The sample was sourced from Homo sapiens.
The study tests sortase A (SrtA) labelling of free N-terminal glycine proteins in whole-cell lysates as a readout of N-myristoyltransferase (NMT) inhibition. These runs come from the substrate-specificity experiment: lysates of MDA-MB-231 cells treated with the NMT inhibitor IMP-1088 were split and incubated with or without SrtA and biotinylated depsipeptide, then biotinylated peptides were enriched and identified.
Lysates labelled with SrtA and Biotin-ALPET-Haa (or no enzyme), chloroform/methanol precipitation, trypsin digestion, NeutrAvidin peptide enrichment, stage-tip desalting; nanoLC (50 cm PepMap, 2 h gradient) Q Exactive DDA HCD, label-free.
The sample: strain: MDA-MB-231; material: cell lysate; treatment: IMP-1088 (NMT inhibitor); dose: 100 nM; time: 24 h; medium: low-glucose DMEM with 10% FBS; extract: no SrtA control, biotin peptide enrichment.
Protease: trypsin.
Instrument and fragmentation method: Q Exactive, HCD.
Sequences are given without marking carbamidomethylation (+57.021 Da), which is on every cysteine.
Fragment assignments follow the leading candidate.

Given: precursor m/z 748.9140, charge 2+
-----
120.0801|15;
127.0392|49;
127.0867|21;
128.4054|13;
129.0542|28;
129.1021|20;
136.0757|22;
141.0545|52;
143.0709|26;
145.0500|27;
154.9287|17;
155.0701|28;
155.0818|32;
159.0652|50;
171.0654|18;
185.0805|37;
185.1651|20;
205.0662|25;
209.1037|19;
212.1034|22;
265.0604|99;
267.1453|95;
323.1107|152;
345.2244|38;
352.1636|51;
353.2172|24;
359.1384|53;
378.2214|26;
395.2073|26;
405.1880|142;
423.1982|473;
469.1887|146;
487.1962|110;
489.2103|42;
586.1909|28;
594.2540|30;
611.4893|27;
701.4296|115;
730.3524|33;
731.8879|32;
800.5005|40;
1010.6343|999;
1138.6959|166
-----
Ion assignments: y3 (345.22); y7 (701.43); y8 (800.50); y10 (1010.63); y12 (1138.70); b2 (155.08); b3 (212.10); b4 (359.14); b6 (487.20); b5-CH4SO (352.16); b6-CH4SO (423.20); b6-H2O (469.19); a2 (127.09); internal GM(ox) (205.07)
Best match: GPGM(ox)GAPLVSVAVVAR (probable, 90%)
Formula: C65H113N19O19S; Mass error: -3.1 ppm; Bonds covered: 7 of 15; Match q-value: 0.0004; Protein: tRNA N6-adenosine threonylcarbamoyltransferase (OSGEP, Q9NPF4); Precursor neutral mass: 1495.813 Da; Residues the ladder does not order: G1-P2, G5-A6, P7-L8, S10-V13, V14-R16